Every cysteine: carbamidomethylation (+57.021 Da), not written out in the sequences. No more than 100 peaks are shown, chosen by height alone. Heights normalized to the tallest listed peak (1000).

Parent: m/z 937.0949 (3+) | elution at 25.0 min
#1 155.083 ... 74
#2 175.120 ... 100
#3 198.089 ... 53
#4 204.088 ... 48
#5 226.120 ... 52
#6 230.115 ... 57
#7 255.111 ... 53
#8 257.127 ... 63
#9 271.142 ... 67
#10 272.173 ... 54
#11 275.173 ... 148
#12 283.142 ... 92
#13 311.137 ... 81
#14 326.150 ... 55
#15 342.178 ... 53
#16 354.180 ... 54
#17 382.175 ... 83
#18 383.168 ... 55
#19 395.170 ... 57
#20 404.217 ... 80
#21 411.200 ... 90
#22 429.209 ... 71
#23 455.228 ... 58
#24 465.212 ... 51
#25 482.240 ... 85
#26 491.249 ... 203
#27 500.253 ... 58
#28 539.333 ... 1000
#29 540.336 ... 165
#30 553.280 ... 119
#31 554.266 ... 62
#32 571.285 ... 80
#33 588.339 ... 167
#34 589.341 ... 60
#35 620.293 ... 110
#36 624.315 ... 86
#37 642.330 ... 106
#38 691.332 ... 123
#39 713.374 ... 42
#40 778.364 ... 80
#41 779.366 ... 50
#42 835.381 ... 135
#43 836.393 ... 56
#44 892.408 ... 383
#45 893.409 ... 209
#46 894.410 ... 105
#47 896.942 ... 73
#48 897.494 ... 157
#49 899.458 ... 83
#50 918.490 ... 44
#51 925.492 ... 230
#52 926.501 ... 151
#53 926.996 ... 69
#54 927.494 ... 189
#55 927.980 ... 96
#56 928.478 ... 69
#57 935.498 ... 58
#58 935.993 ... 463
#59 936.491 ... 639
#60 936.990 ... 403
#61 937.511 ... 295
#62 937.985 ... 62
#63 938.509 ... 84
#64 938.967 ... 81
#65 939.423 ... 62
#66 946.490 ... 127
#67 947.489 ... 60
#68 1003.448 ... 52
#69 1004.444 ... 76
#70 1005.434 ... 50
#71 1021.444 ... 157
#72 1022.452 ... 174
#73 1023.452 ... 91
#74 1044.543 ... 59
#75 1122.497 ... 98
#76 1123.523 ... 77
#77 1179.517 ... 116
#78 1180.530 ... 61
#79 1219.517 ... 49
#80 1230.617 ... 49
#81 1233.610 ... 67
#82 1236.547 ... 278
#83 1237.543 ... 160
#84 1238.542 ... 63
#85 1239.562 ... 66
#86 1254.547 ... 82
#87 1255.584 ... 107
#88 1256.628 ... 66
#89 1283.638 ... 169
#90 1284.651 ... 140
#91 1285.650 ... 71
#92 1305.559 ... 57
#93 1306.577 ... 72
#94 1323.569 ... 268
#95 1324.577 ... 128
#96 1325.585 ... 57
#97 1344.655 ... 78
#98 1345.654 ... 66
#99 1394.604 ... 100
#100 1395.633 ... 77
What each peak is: 275.173 -> y3 | 404.217 -> y4 | 491.249 -> y5 | 620.293 -> y6 | 691.332 -> y7 | 778.364 -> y8 | 835.381 -> y9 | 892.408 -> y10 | 1021.444 -> y11 | 1122.497 -> y12 | 1179.517 -> y13 | 1236.547 -> y14 | 1323.569 -> y15 | 1394.604 -> y16 | 429.209 -> b5 | 500.253 -> b6 | 571.285 -> b7 | 642.330 -> b8 | 713.374 -> b9 | 1003.448 -> y11-18 | 1219.517 -> y14-17 | 1305.559 -> y15-18 | 939.423 -> y23-18^2 | 155.083 -> b2-18 | 283.142 -> b3-18 | 411.200 -> b5-18 | 482.240 -> b6-18 | 553.280 -> b7-18 | 554.266 -> b7-17 | 624.315 -> b8-18 | 1239.562 -> b17-18 | 230.115 -> internal TQ | 257.127 -> internal QGA | 271.142 -> internal GAAA | 779.366 -> y8 M+1 | 893.409 -> y10 M+1 | 894.410 -> y10 M+2 | 1022.452 -> y11 M+1 | 1023.452 -> y11 M+2 | 1180.530 -> y13 M+1 | 1237.543 -> y14 M+1 | 1238.542 -> y14 M+2 | 1324.577 -> y15 M+1 | 1325.585 -> y15 M+2
First choice: ATQGAAAAAGSGAGTGGGTASGGTEGGSAESEGAK
Confidence: high, 99%
Modified residues: none
Calculated mass: 2808.2394 Da
Precursor mass error: +8.3 ppm
Explained intensity: 40%
Cleavages seen: 19 of 34
Observed mass: 2808.263 Da

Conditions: The sample derives from Homo sapiens. The spectra were recorded with HCD fragmentation.